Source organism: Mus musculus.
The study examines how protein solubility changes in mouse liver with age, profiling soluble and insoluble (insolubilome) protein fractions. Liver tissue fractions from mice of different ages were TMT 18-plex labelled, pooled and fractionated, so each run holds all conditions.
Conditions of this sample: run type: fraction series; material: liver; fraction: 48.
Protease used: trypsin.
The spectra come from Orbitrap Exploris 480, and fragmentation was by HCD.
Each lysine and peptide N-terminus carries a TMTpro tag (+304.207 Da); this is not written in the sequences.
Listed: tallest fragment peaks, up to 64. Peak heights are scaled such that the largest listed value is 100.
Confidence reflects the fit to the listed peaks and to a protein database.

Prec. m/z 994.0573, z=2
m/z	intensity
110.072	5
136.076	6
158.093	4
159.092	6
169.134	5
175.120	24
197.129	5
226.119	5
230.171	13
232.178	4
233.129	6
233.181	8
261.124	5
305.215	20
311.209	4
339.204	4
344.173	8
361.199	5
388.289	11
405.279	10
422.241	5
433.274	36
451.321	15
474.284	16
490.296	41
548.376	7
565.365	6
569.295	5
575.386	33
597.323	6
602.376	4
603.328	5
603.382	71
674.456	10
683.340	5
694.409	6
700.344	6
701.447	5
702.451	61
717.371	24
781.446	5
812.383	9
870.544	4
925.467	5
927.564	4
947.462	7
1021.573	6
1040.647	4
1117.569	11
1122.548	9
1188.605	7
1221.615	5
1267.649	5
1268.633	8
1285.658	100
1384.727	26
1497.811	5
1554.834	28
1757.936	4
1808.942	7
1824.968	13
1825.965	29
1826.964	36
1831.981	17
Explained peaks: 175.120 -> y1, 361.199 -> y2, 474.284 -> y3, 603.328 -> y4, 717.371 -> y5, 947.462 -> y7, 1117.569 -> y9, 1188.605 -> y10, 1285.658 -> y11, 1384.727 -> y12, 1497.811 -> y13, 1554.834 -> y14, 433.274 -> b1, 490.296 -> b2, 603.382 -> b3, 702.451 -> b4, 870.544 -> b6, 927.564 -> b7, 1040.647 -> b8, 158.093 -> y1-NH3, 344.173 -> y2-NH3, 700.344 -> y5-NH3, 1267.649 -> y11-H2O, 1268.633 -> y11-NH3, 405.279 -> a1, 575.386 -> a3, 674.456 -> a4, 169.134 -> internal-VP-CO, 197.129 -> internal-VP, 226.119 -> internal-PAG, 339.204 -> internal-PAGL, 569.295 -> internal-PAGLTE, 159.092 -> immonium W, 305.215 -> cleaved tag
Ranked matches:
#1 QGIVPAGLTENELWR (high, 99%)
Modifications: only the fixed ones
Elemental formula: C83[13C]7H144N22[15N]2O26
Precursor mass error: +7.1 ppm
Backbone bonds with an ion: 13 of 14
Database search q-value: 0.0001
Measured neutral mass: 1986.100 Da